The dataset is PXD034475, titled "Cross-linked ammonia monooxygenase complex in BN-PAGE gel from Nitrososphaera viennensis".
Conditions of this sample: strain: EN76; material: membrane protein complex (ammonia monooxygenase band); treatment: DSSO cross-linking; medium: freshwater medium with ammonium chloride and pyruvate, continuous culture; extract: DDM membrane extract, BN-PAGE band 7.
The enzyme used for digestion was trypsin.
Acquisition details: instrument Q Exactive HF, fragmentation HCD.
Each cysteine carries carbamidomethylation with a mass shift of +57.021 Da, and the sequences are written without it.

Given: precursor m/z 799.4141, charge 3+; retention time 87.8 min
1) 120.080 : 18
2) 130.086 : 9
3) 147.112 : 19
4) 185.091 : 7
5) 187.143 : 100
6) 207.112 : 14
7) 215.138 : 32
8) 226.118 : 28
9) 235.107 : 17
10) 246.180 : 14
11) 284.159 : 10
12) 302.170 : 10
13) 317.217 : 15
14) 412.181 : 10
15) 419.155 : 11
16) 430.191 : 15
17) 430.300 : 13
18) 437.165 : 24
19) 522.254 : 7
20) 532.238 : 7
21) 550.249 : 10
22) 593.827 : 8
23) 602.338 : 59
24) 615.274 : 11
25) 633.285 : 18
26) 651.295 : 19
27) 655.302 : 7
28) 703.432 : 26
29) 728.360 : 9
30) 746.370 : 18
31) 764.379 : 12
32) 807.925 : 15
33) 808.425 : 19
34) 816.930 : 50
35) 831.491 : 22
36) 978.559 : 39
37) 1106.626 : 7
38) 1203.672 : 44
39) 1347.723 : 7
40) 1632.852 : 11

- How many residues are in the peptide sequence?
  Length: 23 residues.

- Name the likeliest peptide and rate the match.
  TISFSDIPSTGSPQFQSSVLAVK
How sure: 0.99

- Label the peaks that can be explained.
  147.112 y1
246.180 y2
317.217 y3
430.300 y4
703.432 y7
831.491 y8
978.559 y9
1106.626 y10
1203.672 y11
602.338 y11++
1347.723 y13
1632.852 y16
816.930 y16++
215.138 b2
302.170 b3
651.295 b6
764.379 b7
130.086 y1-NH3
593.827 y11-NH3++
807.925 y16-H2O++
284.159 b3-H2O
633.285 b6-H2O
746.370 b7-H2O
187.143 a2
185.091 int PS
207.112 int SF-CO
226.118 int PQ
235.107 int SF
430.191 int PSTGS
437.165 int SFSD
120.080 imm. F
808.425 y16-H2O++ M+1

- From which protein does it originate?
  Uncharacterized protein (NVIE_016730, A0A060HR06), residues 129 to 151.

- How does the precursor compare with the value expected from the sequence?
  m/z calculated: 799.4163. Resulting error: -2.8 ppm.

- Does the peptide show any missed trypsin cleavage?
  There are none.